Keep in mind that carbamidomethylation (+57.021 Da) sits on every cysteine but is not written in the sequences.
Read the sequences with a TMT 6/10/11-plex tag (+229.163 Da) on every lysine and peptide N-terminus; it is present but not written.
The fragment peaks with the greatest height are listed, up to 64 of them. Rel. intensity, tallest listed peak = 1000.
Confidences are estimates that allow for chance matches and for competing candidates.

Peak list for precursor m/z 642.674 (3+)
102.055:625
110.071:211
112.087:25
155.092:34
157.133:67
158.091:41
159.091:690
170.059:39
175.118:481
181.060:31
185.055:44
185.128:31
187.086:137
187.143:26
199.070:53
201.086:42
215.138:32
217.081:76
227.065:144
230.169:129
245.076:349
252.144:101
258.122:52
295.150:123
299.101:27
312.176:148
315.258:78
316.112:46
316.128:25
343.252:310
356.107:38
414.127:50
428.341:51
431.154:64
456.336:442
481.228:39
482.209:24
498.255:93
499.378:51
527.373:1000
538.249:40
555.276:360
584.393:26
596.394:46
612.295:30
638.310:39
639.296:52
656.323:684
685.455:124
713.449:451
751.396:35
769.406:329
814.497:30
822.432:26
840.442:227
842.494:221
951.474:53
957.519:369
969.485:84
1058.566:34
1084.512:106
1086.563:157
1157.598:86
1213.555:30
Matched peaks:
m/z 175.118: y1
m/z 312.176: y2
m/z 498.255: y3
m/z 555.276: y4
m/z 656.323: y5
m/z 769.406: y6
m/z 840.442: y7
m/z 969.485: y8
m/z 1084.512: y9
m/z 1213.555: y10
m/z 343.252: b1
m/z 456.336: b2
m/z 527.373: b3
m/z 713.449: b4
m/z 842.494: b5
m/z 957.519: b6
m/z 1086.563: b7
m/z 1157.598: b8
m/z 158.091: y1-17
m/z 295.150: y2-17
m/z 481.228: y3-17
m/z 538.249: y4-17
m/z 638.310: y5-18
m/z 639.296: y5-17
m/z 751.396: y6-18
m/z 822.432: y7-18
m/z 951.474: y8-18
m/z 315.258: a1
m/z 428.341: a2
m/z 499.378: a3
m/z 685.455: a4
m/z 814.497: a5
m/z 1058.566: a7
m/z 157.133: IA-28 internal
m/z 185.128: IA internal
m/z 187.143: LT-28 internal
m/z 201.086: EA internal
m/z 215.138: LT internal
m/z 217.081: ED-28 internal
m/z 227.065: ED-18 internal
m/z 245.076: ED internal
m/z 258.122: AW internal
m/z 316.112: DEA internal
m/z 316.128: WE internal
m/z 431.154: WED internal
m/z 482.209: TGWH internal
m/z 102.055: E immonium
m/z 110.071: H immonium
m/z 112.087: R-17 immonium
m/z 159.091: W immonium
m/z 230.169: whole tag
Rank 1: LIAWEDEALTGWHR (99%)
Mods: only the fixed ones
Matched intensity: 93%
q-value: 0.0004
Taxon: Nematostella vectensis

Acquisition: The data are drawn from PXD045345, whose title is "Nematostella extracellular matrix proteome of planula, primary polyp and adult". Organism(s): Nematostella vectensis. Sample details: material: decellularized mesoglea (extracellular matrix). Protease used: trypsin. Instrument | Q Exactive.